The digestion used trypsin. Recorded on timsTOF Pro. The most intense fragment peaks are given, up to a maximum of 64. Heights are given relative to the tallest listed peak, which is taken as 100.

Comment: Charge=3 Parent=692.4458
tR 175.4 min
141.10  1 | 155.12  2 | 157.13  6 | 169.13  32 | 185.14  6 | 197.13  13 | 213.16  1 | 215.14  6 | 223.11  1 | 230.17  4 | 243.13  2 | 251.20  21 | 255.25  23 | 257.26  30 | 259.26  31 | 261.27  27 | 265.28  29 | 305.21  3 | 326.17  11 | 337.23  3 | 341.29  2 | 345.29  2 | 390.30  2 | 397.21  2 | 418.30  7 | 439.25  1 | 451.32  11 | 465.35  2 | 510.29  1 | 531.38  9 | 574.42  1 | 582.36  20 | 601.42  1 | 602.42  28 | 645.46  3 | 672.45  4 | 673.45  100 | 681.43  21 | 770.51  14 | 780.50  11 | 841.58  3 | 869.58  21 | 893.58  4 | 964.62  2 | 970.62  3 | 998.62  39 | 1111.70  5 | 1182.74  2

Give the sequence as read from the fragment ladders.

Precursor neutral mass is 2074.316 Da (m/z 692.4458, charge state 3+).

Starting from water plus a proton (19.018), the y series reads from the C-terminus:
y1 451.32: +432.30 = K(+304.21)
y2 582.36: +131.04 = M
y3 681.43: +99.07 = V
y4 780.50: +99.07 = V
y5 893.58: +113.08 = L/I
y6 964.62: +71.04 = A
What is left from the last y ion to MH+: 1110.70 = unidentified residues

b ions read from the N-terminal end; the starting point is a proton (1.007):
b1 418.30: +417.29 = L/I with the terminal +304.21
b2 531.38: +113.08 = L/I
b3 602.42: +71.04 = A
b4 673.45: +71.03 = A
b5 770.51: +97.06 = P
b6 869.58: +99.07 = V
b7 998.62: +129.04 = E
b8 1111.70: +113.08 = L/I
b9 1182.74: +71.04 = A

The spectrum matches [TMTpro]-ILAAPVELALVVMK[TMTpro], whose calculated mass is 2074.309 Da. Note that the steps do not separate L from I.

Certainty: 0.99
Fragment matches:
internal-PV-CO	169.13
internal-PV	197.13
internal-LV	213.16
internal-EL-CO	215.14
internal-EL	243.13
whole tag	305.21
internal-PVE	326.17
a1+	390.30
internal-APVE	397.21
b1+	418.30
internal-PVEL	439.25
y1+	451.32
internal-PVELA	510.29
b2+	531.38
a3+	574.42
y2+	582.36
b3+	602.42
a4+	645.46
b4+	673.45
y3+	681.43
b5+	770.51
y4+	780.50
a6+	841.58
b6+	869.58
y5+	893.58
y6+	964.62
a7+	970.62
b7+	998.62
b8+	1111.70
b9+	1182.74